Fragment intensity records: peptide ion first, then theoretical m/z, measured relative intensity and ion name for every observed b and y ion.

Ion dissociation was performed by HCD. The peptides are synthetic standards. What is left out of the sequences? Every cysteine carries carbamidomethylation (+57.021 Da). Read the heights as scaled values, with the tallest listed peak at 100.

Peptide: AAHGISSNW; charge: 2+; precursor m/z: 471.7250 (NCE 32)
{205.097, 60%} "y1"
{280.140, 75%} "b3"
{319.140, 8%} "y2"
{337.162, 100%} "b4"
{369.680, 4%} "b8(2+)"
{450.246, 85%} "b5"
{537.278, 41%} "b6"
{624.310, 17%} "b7"
{738.353, 28%} "b8"

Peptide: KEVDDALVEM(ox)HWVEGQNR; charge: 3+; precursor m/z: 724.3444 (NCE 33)
{175.119, 21%} "y1"
{258.145, 13%} "b2"
{357.213, 12%} "b3"
{472.240, 12%} "b4"
{474.242, 47%} "y4"
{513.249, 22%} "y8(2+)"
{586.767, 8%} "y9(2+)"
{587.267, 13%} "b5"
{603.284, 61%} "y5"
{642.300, 13%} "b11(2+)"
{651.288, 4%} "y10(2+)"
{658.304, 14%} "b6"
{700.822, 11%} "y11(2+)"
{702.353, 100%} "y6"
{735.340, 3%} "b12(2+)"
{757.364, 8%} "y12(2+)"
{771.388, 19%} "b7"
{792.883, 11%} "y13(2+)"
{850.396, 4%} "y14(2+)"
{870.457, 16%} "b8"
{888.432, 94%} "y7"
{907.910, 12%} "y15(2+)"
{957.444, 20%} "y16(2+)"
{999.499, 14%} "b9"
{1021.965, 4%} "y17(2+)"
{1025.491, 31%} "y8"
{1146.535, 10%} "b10"
{1172.527, 4%} "y9"
{1301.569, 11%} "y10"

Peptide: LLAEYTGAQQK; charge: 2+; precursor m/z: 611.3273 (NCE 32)
{147.113, 5%} "y1"
{227.175, 60%} "b2"
{275.171, 7%} "y2"
{298.213, 16%} "b3"
{316.672, 1%} "y6(2+)"
{398.203, 2%} "y7(2+)"
{403.230, 8%} "y3"
{427.255, 5%} "b4"
{474.267, 6%} "y4"
{498.243, 1%} "y9(2+)"
{531.289, 28%} "y5"
{554.785, 1%} "y10(2+)"
{590.318, 1%} "b5"
{632.336, 41%} "y6"
{691.366, 1%} "b6"
{795.400, 51%} "y7"
{924.442, 31%} "y8"
{995.479, 100%} "y9"
{1108.563, 9%} "y10"

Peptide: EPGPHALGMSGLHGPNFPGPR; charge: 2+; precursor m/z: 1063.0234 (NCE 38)
{175.119, 10%} "y1"
{381.177, 11%} "b4"
{426.246, 83%} "y4"
{573.314, 35%} "y5"
{784.410, 35%} "y7"
{841.432, 100%} "y8"
{978.490, 83%} "y9"
{998.502, 30%} "y20(2+)"
{1091.574, 14%} "y10"
{1148.596, 43%} "y11"
{1235.628, 62%} "y12"
{1366.668, 30%} "y13"
{1423.690, 100%} "y14"
{1536.774, 55%} "y15"
{1607.811, 30%} "y16"

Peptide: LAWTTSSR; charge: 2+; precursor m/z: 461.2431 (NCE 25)
{175.119, 2%} "y1"
{185.128, 32%} "b2"
{262.151, 2%} "y2"
{349.183, 9%} "y3"
{369.182, 37%} "y6(2+)"
{371.208, 8%} "b3"
{404.701, 1%} "y7(2+)"
{450.231, 35%} "y4"
{472.255, 3%} "b4"
{551.278, 68%} "y5"
{737.358, 100%} "y6"
{808.395, 31%} "y7"

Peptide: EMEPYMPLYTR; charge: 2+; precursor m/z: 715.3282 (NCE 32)
{175.119, 4%} "y1"
{261.090, 19%} "b2"
{276.167, 6%} "y2"
{325.187, 5%} "y5(2+)"
{390.133, 3%} "b3"
{390.707, 3%} "y6(2+)"
{439.230, 6%} "y3"
{520.765, 15%} "y8(2+)"
{552.314, 3%} "y4"
{649.367, 100%} "y5"
{650.249, 1%} "b5"
{780.407, 35%} "y6"
{943.471, 17%} "y7"
{1040.523, 93%} "y8"
{1169.566, 12%} "y9"

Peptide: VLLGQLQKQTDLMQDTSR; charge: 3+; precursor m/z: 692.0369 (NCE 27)
{175.119, 7%} "y1"
{213.160, 59%} "b2"
{262.151, 3%} "y2"
{303.646, 3%} "y5(2+)"
{326.244, 8%} "b3"
{363.199, 11%} "y3"
{369.166, 4%} "y6(2+)"
{383.265, 2%} "b4"
{478.226, 21%} "y4"
{504.814, 4%} "b9(2+)"
{511.324, 5%} "b5"
{555.338, 4%} "b10(2+)"
{606.284, 48%} "y5"
{612.851, 24%} "b11(2+)"
{624.408, 3%} "b6"
{661.822, 13%} "y11(2+)"
{669.393, 7%} "b12(2+)"
{725.851, 9%} "y12(2+)"
{737.325, 41%} "y6"
{782.393, 21%} "y13(2+)"
{846.423, 11%} "y14(2+)"
{850.409, 20%} "y7"
{874.933, 75%} "y15(2+)"
{906.980, 2%} "b16(2+)"
{931.475, 100%} "y16(2+)"
{965.436, 15%} "y8"
{988.018, 13%} "y17(2+)"
{1008.620, 3%} "b9"
{1066.483, 15%} "y9"
{1194.542, 8%} "y10"
{1224.695, 6%} "b11"
{1322.637, 5%} "y11"
{1450.695, 3%} "y12"